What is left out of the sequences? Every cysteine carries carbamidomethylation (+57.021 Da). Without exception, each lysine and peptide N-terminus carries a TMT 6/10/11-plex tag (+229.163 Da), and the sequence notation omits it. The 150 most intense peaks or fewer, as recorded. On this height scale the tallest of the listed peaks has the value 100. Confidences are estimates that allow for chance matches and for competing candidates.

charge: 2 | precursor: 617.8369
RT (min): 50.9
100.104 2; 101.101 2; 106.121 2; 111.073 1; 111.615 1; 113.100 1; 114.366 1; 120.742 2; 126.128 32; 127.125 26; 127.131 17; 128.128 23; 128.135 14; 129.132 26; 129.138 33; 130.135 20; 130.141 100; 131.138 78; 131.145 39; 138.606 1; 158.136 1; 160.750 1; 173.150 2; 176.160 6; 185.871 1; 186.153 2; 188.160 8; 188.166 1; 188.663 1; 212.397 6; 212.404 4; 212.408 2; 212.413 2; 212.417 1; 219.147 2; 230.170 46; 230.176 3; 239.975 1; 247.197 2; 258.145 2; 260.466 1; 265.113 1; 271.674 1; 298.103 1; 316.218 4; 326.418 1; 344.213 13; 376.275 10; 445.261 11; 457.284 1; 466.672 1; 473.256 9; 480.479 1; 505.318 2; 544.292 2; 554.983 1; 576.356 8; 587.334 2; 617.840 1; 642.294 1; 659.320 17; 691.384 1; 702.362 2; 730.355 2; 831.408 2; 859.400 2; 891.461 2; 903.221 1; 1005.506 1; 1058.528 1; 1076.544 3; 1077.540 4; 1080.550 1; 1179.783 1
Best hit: NEADAEK
Certainty: very strong
Modified residues: only the fixed ones | Molecular formula: C46[13C]8H89N11[15N]2O19 | Precursor error: -1.2 ppm | Bonds covered: 6 of 6 | Protein match: Splicing factor U2af 38 kDa subunit (U2af38, Q94535) | Protein positions: 121-127 | Order taken from the database: none
Annotated peaks: 376.275 = y1, 505.318 = y2, 576.356 = y3, 691.384 = y4, 891.461 = y6, 344.213 = b1, 473.256 = b2, 544.292 = b3, 659.320 = b4, 730.355 = b5, 859.400 = b6, 642.294 = b4-17, 316.218 = a1, 445.261 = a2, 702.362 = a5, 831.408 = a6, 617.840 = parent^2, 230.170 = tag ion, 126.128 = tag reporter, 127.125 = tag reporter, 127.131 = tag reporter, 128.128 = tag reporter, 128.135 = tag reporter, 129.132 = tag reporter, 129.138 = tag reporter, 130.135 = tag reporter, 130.141 = tag reporter, 131.138 = tag reporter, 131.145 = tag reporter

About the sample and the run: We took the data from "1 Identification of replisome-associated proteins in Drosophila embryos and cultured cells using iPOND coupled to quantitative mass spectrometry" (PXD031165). In terms of species, the sample is from Drosophila melanogaster. Recorded for this sample: material: whole embryos; time: 3-5 h after egg laying (post-MZT); extract: iPOND streptavidin pull-down of EdU-labelled nascent chromatin; multiplexed conditions: EdU pulse and thymidine chase replicates. Digestion: trypsin. Ion dissociation was performed by HCD.